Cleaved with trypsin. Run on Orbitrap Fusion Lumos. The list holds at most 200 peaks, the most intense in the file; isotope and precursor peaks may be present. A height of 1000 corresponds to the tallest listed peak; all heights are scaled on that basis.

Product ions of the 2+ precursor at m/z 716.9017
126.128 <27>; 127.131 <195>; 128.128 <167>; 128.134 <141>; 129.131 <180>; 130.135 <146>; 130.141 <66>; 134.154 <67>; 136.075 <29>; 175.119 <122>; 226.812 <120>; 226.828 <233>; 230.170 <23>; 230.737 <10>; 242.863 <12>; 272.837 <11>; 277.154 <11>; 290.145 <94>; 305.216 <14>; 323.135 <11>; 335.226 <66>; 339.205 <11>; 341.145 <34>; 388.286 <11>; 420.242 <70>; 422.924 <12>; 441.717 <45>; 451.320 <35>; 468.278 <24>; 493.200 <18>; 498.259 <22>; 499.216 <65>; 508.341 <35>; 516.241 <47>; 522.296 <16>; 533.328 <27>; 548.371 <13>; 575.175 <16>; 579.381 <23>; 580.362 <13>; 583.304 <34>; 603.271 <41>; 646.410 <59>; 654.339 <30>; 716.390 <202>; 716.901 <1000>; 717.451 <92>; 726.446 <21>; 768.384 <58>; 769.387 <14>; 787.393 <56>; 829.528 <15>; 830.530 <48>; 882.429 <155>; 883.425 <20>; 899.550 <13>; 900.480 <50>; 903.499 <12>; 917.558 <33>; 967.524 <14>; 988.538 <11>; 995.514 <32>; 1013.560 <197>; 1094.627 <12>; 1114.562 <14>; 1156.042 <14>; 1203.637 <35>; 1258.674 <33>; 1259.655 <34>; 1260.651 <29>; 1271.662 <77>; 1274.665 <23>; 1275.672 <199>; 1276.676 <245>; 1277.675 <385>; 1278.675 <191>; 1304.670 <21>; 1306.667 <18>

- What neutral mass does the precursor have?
  By the relation M = (m/z − 1.00728) × 2, M is 1431.789 Da.

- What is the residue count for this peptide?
  Its length is 10 residues.

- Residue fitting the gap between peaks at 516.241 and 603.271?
  The gap amounts to 87.030; the matching residue is serine (S) at residue mass 87.032.

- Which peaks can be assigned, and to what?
  175.119 (y1), 290.145 (y2), 516.241 (y4), 603.271 (y5), 787.393 (y7), 900.480 (y8), 1013.560 (y9), 420.242 (b1), 533.328 (b2), 646.410 (b3), 830.530 (b5), 917.558 (b6), 1258.674 (b9), 499.216 (y4-NH3), 899.550 (b6-H2O), 716.901 (precursor²⁺), 305.216 (cleaved tag), 126.128 (tag reporter), 127.131 (tag reporter), 128.128 (tag reporter), 128.134 (tag reporter), 129.131 (tag reporter), 130.135 (tag reporter), 130.141 (tag reporter), 134.154 (tag reporter)

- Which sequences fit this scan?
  {"[TMTpro]-DLLALSPEDR": "high, 99%"}

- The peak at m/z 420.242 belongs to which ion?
  Ion b1 is the peak at m/z 420.242: the first residue (D), charge 1+.